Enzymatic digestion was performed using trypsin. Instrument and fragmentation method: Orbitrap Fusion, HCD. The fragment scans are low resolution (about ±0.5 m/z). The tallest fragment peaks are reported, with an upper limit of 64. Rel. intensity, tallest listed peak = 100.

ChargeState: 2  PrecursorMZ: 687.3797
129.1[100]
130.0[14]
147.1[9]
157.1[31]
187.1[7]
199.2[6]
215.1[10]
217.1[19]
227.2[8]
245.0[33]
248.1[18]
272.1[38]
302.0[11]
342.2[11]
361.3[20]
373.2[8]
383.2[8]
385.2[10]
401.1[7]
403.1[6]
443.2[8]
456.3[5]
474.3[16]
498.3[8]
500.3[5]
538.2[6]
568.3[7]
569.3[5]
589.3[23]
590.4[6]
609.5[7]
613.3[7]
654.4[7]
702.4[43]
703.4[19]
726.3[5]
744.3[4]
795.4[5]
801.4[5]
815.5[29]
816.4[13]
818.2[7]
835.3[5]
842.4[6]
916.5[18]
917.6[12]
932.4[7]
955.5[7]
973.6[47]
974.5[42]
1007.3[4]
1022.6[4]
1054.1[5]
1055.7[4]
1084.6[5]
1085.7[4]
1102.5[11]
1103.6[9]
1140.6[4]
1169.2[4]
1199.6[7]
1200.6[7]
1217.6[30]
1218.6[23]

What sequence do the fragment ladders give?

Precursor record: m/z 687.3797 | charge 2+ | neutral mass 1372.745 Da.

From a start of water plus a proton (19.018), the y ions read from the C-terminal end:
y1 147.1: +128.1 = K/Q
y2 248.1: +101.0 = T
y3 361.3: +113.2 = L/I
y4 474.3: +113.0 = L/I
y5 589.3: +115.0 = D
y6 702.4: +113.1 = L/I
y7 815.5: +113.1 = L/I
y8 916.5: +101.0 = T
y9 973.6: +57.1 = G
y10 1102.5: +128.9 = E
y11 1217.6: +115.1 = D
The gap from the last y ion to the whole peptide (MH+) is 156.2, which corresponds to possibly R, or G + V (order not shown)

The b series goes from the N-terminus, and its starting value is a proton (1.007):
b 157.1: +156.1 = possibly R, or G + V (order not shown)
b 272.1: +115.0 = D
b 401.1: +129.0 = E

Partial sequence: (156.1 Da)DEGTLLDLLT(K/Q). Mass does not tell L from I, so L stands for either.

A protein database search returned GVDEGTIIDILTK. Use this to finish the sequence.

The gap of 156.1 is GV, calculated 156.090.
The peptide's calculated mass is 1372.745 Da.

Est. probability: 99%
Fragment assignments: y1 = 147.1 | y2 = 248.1 | y3 = 361.3 | y4 = 474.3 | y5 = 589.3 | y6 = 702.4 | y7 = 815.5 | y8 = 916.5 | y9 = 973.6 | y10 = 1102.5 | y11 = 1217.6 | y11++ = 609.5 | b2 = 157.1 | b3 = 272.1 | b4 = 401.1 | y4-H2O = 456.3 | y9-H2O = 955.5 | y10-H2O = 1084.6 | b4-H2O = 383.2 | b7-H2O = 654.4 | a2 = 129.1 | a4 = 373.2 | y5 isotope = 590.4 | y6 isotope = 703.4 | y7 isotope = 816.4 | y8 isotope = 917.6 | y10-H2O isotope = 1085.7 | y10 isotope = 1103.6 | y11 isotope = 1218.6